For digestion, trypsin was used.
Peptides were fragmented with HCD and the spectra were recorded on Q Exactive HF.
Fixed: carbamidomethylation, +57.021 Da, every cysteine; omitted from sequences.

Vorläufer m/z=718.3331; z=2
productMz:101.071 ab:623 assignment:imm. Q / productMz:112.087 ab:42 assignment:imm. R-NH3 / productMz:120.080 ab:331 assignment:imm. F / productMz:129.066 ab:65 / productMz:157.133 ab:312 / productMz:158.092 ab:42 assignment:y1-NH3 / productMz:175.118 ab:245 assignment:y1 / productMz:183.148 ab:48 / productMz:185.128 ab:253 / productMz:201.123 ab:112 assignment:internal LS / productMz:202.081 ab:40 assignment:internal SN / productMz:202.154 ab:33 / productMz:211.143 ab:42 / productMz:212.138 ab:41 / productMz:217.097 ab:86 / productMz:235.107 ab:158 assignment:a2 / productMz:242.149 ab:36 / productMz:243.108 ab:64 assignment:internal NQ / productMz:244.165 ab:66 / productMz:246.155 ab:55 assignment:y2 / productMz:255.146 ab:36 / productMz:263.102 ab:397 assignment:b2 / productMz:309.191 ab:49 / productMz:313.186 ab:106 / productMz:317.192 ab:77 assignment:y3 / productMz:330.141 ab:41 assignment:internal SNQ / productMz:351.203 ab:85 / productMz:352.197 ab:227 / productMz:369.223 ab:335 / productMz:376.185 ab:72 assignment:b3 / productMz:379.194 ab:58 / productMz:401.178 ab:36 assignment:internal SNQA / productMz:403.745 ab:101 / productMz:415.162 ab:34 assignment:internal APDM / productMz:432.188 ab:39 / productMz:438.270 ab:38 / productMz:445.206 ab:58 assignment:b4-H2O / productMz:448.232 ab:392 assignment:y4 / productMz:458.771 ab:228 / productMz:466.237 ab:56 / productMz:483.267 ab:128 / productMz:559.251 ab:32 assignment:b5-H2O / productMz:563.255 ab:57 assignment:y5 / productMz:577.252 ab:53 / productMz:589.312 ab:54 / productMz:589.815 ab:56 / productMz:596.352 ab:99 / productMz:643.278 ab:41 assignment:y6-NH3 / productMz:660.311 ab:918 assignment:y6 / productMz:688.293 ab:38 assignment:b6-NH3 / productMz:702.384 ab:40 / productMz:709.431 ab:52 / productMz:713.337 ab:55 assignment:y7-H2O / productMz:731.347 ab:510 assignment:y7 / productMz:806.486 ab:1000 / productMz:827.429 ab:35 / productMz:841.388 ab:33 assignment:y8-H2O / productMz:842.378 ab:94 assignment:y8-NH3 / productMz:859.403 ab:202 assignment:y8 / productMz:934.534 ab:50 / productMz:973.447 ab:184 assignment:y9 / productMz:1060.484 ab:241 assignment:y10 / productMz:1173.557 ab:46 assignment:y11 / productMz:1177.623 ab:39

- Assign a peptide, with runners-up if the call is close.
  * FDLSNQAPDMAAR	very strong, 99%

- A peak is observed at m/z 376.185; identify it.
  m/z 376.185, ion b3, the first 3 residues (FDL), charge 1+.